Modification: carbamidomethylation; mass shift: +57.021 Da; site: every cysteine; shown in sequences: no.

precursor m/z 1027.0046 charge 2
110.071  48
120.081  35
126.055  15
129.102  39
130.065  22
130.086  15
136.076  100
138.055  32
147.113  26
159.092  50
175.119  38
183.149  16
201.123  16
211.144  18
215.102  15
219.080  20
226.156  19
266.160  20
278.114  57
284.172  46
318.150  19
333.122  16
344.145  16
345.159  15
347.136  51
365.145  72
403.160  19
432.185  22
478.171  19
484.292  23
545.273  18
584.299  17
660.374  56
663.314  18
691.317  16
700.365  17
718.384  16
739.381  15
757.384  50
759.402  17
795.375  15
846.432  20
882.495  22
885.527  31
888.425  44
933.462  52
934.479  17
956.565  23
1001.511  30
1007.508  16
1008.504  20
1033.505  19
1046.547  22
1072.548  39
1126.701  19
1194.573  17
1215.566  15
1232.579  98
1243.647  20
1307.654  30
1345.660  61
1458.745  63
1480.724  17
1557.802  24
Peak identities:
y1 +K 147.11
y2 +H 284.17
y4 +SL 484.29
y6 +SE 700.37
y7 +G 757.38
y8 +M 888.43
y9 +L 1001.51
y10 +A 1072.55
y11 +C 1232.58
y12 +I 1345.66
y13 +L 1458.75
y14 +V 1557.80
b2 +YN 278.11
b3 +S 365.15
y1-H2O 129.10
y1-NH3 130.09
y2-H2O 266.16
y7-H2O 739.38
b3-H2O 347.14
b4-H2O 478.17
b6-NH3 691.32
internal SL 201.12
internal SM 219.08
internal SMV 318.15
internal NSM 333.12
internal ICA 345.16
immonium H 110.07
immonium Y 136.08
Possible identities:
  YNSMVLICALMGSESLHK - 99%
Mods: only the fixed ones | Formula: C88H145N23O27S3 | Cleavages seen: 14 of 17 | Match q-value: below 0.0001 | Source protein: Rap1 GTPase-GDP dissociation stimulator 1 (RAP1GDS1, G1TBU8) | Order not shown by the fragments: Y1-N2, S13-E14, S15-L16

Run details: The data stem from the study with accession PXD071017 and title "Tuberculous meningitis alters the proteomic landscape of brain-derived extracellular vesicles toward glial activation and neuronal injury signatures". Sampled organism(s): Oryctolagus cuniculus. Conditions of this sample: material: brain-derived extracellular vesicles. Protease used: trypsin. Acquisition instrument: Orbitrap Exploris 240.